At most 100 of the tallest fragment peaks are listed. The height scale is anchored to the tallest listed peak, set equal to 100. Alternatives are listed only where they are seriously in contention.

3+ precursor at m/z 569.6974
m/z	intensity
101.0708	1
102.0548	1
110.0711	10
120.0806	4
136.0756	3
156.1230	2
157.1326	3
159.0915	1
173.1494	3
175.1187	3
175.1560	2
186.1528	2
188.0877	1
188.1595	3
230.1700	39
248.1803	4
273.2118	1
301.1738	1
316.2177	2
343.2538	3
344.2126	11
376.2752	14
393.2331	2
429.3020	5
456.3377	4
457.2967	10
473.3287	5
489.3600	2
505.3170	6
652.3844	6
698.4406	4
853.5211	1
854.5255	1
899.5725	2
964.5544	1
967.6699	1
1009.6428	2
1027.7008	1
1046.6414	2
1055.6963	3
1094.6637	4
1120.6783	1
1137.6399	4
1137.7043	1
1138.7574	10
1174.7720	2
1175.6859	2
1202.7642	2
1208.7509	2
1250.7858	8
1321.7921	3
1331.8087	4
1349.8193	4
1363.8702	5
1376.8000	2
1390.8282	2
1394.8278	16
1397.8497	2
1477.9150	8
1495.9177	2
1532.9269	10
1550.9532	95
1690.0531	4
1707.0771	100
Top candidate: [+229.1629]-NIIQK[+229.1629]FEK[+229.1629] (prob. 0.99)
Theoretical neutral mass: 1706.0699 Da
Error: +0.3 ppm
Cleavages seen: 7 of 7
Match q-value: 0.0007
Species: Homo sapiens
Residues the ladder does not order: none
Identified fragments:
ion	m/z
y1 +K[+229.1629]	376.2752
y2 +E	505.3170
y3 +F	652.3844
y4 +K[+229.1629]	1009.6428
y5 +Q	1137.7043
y6 +I	1250.7858
y7 +I	1363.8702
b1 +[+229.1629]-N	344.2126
b2 +I	457.2967
b4 +IQ	698.4406
b5 +K[+229.1629]	1055.6963
b6 +F	1202.7642
b7 +E	1331.8087
y5-NH3	1120.6783
a1	316.2177
a2	429.3020
a5	1027.7008
a6	1174.7720
prec	1707.0771
Imm-Q	101.0708
Imm-E	102.0548
Imm-F	120.0806
intact tag	230.1700

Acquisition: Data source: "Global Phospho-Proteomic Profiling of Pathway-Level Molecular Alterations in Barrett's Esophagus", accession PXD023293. The analysed material came from Homo sapiens. Recorded for this sample: material: esophageal biopsy; multiplexed: Barrett's esophagus, paired adjacent normal and non-Barrett's control biopsies. enzyme=trypsin. Data were collected on Q Exactive HF-X. Charge deconvolution was applied to those fragments whose charge was readable.